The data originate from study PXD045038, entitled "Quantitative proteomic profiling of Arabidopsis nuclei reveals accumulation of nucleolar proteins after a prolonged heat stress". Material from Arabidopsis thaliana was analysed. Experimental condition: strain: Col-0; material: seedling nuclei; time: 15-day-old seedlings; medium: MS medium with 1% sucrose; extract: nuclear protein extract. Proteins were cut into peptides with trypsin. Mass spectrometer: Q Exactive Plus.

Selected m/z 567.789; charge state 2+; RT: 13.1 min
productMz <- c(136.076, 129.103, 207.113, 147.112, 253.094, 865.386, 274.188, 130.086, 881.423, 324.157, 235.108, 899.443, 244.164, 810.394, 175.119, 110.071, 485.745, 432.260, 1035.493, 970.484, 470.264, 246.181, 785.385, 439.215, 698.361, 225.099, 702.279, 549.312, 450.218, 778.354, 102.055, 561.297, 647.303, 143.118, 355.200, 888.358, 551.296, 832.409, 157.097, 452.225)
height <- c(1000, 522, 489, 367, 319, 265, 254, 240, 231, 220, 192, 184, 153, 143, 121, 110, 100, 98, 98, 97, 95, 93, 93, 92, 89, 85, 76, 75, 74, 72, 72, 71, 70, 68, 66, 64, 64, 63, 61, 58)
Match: VGISTNETGEK [99%]
PTMs: none; Calculated monoisotopic mass: 1133.5564 Da; Matched intensity: 25%; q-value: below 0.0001; Stretches of unproven order: T5-E10
Peak identities: 102.055: imm(E); 129.103: a2; 130.086: y1-NH3; 147.112: y1; 157.097: b2; 778.354: y7; 865.386: y8; 1035.493: y10